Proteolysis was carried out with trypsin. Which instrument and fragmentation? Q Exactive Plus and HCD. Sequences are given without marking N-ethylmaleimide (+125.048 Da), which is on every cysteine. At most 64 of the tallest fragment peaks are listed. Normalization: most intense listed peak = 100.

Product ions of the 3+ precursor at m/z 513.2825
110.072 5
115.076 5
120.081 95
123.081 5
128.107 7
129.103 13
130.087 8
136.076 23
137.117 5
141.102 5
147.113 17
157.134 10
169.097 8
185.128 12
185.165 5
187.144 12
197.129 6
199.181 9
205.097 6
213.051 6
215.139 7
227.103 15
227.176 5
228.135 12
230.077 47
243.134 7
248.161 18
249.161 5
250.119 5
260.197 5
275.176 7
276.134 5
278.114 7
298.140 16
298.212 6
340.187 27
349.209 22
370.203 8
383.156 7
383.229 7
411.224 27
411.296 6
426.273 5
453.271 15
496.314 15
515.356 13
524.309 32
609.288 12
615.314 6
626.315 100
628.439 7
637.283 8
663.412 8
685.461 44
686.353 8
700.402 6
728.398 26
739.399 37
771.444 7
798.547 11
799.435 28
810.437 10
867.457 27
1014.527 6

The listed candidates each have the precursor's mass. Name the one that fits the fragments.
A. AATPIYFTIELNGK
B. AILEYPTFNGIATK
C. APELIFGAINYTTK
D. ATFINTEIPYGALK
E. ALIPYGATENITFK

APELIFGAINYTTK, choice C. Series b and y, matched ions: 1 for A, 4 for B, 15 for C, 2 for D and 3 for E.

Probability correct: 99%
Peak annotations: 626.315 [y5], 120.081 [immonium F], 739.399 [y6], 524.309 [b5], 799.435 [b8], 411.224 [b4], 867.457 [y8], 340.187 [internal-PEL], 728.398 [b7], 136.076 [immonium Y], 349.209 [y3], 248.161 [y2], 147.113 [y1], 298.140 [b3], 453.271 [internal-PELI], 496.314 [a5], 227.103 [internal-PE], 129.103 [y1-H2O], 185.128 [internal-AI], 228.135 [internal-IN], 609.288 [y5-NH3], 810.437 [y7], 157.134 [internal-AI-CO], 199.181 [internal-LI-CO], 370.203 [y6++], 169.097 [b2], 130.087 [y1-NH3], 215.139 [internal-EL-CO], 243.134 [internal-EL], 383.229 [a4], 771.444 [a8], 278.114 [internal-NY], 205.097 [internal-FG], 700.402 [a7], 1014.527 [y9], 227.176 [internal-LI], 250.119 [internal-NY-CO], 276.134 [internal-FGA], 141.102 [a2]